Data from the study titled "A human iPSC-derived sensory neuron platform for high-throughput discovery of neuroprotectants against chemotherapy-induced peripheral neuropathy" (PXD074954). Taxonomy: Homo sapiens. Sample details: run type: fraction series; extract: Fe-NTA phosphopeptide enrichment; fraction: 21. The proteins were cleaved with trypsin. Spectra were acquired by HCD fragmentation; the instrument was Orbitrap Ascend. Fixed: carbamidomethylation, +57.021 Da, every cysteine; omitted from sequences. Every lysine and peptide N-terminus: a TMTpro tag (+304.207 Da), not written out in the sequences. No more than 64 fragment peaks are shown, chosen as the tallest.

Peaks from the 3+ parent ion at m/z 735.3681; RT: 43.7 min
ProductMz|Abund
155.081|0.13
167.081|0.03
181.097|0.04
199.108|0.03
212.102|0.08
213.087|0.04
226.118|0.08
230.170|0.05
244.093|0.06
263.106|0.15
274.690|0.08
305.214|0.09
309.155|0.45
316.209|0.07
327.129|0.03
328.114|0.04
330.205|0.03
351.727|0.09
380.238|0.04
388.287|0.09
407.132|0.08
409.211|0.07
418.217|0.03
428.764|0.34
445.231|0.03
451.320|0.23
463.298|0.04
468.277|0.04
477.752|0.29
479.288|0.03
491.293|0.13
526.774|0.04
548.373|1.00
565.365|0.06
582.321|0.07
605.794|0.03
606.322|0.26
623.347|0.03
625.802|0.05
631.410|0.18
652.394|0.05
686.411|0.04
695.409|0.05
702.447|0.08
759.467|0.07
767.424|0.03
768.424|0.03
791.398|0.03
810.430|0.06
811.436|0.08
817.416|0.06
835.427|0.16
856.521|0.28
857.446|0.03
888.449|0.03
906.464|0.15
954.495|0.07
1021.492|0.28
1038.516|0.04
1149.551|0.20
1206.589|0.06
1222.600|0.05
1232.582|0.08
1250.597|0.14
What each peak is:
451.320	y(1)
548.373	y(2)
274.690	y(2)²⁺
857.446	y(5)
954.495	y(6)
477.752	y(6)²⁺
491.293	b(1)
606.322	b(2)
835.427	b(4)
906.464	b(5)
1021.492	b(6)
1149.551	b(7)
1250.597	b(8)
631.410	y(3)-H3PO4
316.209	y(3)-H3PO4²⁺
702.447	y(4)-H3PO4
351.727	y(4)-H3PO4²⁺
759.467	y(5)-H3PO4
380.238	y(5)-H3PO4²⁺
856.521	y(6)-H3PO4
428.764	y(6)-H3PO4²⁺
1038.516	y(7)-NH3
479.288	y(7)-H3PO4²⁺
817.416	b(4)-H2O
888.449	b(5)-H2O
1232.582	b(8)-H2O
463.298	a(1)
1222.600	a(8)
155.081	internal PG
181.097	internal TP-H2O
199.108	internal TP
226.118	internal PGA
244.093	internal DQ
407.132	internal PGAT(+79.97)
305.214	cleaved tag
First choice: WDQTADQTPGAT(+79.97)PK
How sure: 0.99
Mods: phosphorylation on T12
Theoretical neutral mass: 2203.0808 Da
Precursor mass error: +0.8 ppm
Bond coverage: 10 of 13
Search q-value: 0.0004
Source protein: Splicing factor 3B subunit 1 (SF3B1, O75533)
Location: 200-213
Protein's organism: Homo sapiens
Neutral mass: 2203.082 Da
Residues the ladder does not order: Q3-T4, G10-T12